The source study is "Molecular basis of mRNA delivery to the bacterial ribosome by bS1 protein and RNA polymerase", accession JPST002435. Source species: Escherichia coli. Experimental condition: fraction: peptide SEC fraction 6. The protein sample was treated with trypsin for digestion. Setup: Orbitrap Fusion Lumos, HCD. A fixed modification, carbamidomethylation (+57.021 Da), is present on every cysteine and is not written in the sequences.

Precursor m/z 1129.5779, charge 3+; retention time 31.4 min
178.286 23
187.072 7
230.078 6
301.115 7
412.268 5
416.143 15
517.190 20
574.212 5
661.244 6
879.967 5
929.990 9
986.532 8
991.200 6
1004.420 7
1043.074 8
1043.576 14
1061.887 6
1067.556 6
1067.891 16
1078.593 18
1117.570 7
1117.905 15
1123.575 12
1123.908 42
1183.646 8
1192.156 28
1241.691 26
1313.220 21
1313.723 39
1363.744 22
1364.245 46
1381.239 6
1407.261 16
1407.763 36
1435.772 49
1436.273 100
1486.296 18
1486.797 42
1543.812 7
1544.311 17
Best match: DANDTGSTE(+14.02)VQVALLTAQINHLQGHFAEHKK
Estimated probability: 0.40
Alternatives: n/a
Observed mass: 3385.712 Da
What each peak is:
178.286 23 ?
187.072 7 b2+
230.078 6 int(ND)
301.115 7 b3+
412.268 5 y3+
416.143 15 b4+
517.190 20 b5+
574.212 5 b6+
661.244 6 b7+
879.967 5 ?
929.990 9 y16++
986.532 8 y17++
991.200 6 ?
1004.420 7 b10+
1043.074 8 y18++
1043.576 14 y18++ isotope
1061.887 6 ?
1067.556 6 y29+++
1067.891 16 y29+++ isotope
1078.593 18 y19++
1117.570 7 ?
1117.905 15 ?
1123.575 12 prec-H2O+++
1123.908 42 prec-NH3+++
1183.646 8 y21-NH3++
1192.156 28 y21++
1241.691 26 y22++
1313.220 21 y23++
1313.723 39 y23++ isotope
1363.744 22 y24++
1364.245 46 y24++ isotope
1381.239 6 ?
1407.261 16 y25++
1407.763 36 y25++ isotope
1435.772 49 y26++
1436.273 100 y26++ isotope
1486.296 18 y27++
1486.797 42 y27++ isotope
1543.812 7 y28++
1544.311 17 y28++ isotope